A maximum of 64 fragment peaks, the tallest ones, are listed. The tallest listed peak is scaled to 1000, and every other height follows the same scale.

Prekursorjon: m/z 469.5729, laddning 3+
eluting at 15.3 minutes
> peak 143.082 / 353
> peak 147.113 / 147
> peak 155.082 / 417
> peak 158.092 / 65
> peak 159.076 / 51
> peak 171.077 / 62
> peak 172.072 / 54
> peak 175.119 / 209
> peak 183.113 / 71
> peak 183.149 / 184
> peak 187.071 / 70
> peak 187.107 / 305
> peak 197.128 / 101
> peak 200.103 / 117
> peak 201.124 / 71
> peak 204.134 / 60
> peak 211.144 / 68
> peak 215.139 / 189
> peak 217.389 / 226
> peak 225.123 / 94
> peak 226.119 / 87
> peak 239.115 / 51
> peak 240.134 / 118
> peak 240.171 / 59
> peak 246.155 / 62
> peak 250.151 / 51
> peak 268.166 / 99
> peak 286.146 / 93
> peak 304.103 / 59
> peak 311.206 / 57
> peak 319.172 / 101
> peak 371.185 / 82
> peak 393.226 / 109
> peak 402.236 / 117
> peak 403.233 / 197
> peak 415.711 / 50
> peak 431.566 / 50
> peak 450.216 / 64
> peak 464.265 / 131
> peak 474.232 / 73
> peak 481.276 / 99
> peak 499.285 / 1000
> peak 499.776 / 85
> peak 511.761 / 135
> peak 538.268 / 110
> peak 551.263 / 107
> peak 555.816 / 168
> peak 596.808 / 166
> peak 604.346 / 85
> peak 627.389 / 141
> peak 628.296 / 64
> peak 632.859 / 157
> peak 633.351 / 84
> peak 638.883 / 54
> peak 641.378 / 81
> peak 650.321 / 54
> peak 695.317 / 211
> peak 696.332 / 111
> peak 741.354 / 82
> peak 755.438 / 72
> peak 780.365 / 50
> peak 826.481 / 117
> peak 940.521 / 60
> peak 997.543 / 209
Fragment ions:
- 175.119: y1
- 246.155: y2
- 393.226: y3
- 464.265: y4
- 650.321: y6
- 596.808: y10++
- 250.151: b4++
- 158.092: y1-NH3
- 187.107: a2
Candidates:
  DVKREEGEAFAR - 90%
Mods: none
Molecular formula: C59H95N19O21
Calculated monoisotopic mass: 1405.6950 Da
Share of listed intensity explained: 14%
Bonds covered: 7 of 11
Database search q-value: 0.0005
Neutral mass: 1405.697 Da
Residues whose order the peaks leave open: D1-V2, K3-R4, G7-E8
Probable second peptide in the scan: AAGPIGNAQKPPTGK (3+, m/z 469.60): b2 143.082, y1 147.113, b3 200.103, y2 204.134, y4 402.236, y5 499.285, y7 755.438, y8 826.481, y9 940.521, y10 997.543

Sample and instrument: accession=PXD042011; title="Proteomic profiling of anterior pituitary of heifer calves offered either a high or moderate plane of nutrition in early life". In terms of species, the sample is from Bos taurus. Protease used: trypsin. Fragment spectra were generated by HCD and measured on Q Exactive HF.